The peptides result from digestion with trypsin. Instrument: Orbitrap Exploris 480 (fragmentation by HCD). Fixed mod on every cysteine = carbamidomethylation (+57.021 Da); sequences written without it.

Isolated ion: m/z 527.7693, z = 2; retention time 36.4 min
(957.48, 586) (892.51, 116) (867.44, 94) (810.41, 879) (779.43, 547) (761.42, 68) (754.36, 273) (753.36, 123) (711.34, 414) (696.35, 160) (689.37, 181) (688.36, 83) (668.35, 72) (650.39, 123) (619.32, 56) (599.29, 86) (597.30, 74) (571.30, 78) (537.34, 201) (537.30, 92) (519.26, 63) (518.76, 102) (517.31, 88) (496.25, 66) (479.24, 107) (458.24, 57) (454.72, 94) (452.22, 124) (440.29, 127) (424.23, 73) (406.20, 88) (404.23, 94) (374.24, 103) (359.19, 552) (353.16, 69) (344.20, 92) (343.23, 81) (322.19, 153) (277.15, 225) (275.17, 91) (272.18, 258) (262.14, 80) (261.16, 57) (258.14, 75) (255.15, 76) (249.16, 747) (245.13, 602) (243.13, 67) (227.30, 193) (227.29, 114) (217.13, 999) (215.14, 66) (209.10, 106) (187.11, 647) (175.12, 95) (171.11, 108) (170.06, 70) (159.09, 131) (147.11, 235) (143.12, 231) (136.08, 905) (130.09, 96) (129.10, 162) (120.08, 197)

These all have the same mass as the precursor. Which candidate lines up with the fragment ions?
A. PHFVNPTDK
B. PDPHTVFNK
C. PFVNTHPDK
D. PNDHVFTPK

Candidate C: PFVNTHPDK. Matched b and y ions by option: 5 for A, 5 for B, 14 for C and 5 for D.

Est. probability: 99%
Interpreted peaks: 147.11 y1 | 262.14 y2 | 359.19 y3 | 496.25 y4 | 597.30 y5 | 711.34 y6 | 810.41 y7 | 957.48 y8 | 479.24 y8^2 | 245.13 b2 | 344.20 b3 | 458.24 b4 | 696.35 b6 | 454.72 b8^2 | 129.10 y1-H2O | 130.09 y1-NH3 | 217.13 a2 | 668.35 a6 | 518.76 parent-H2O^2 | 519.26 parent-NH3^2 | 353.16 int. NTH | 452.22 int. VNTH | 120.08 immonium F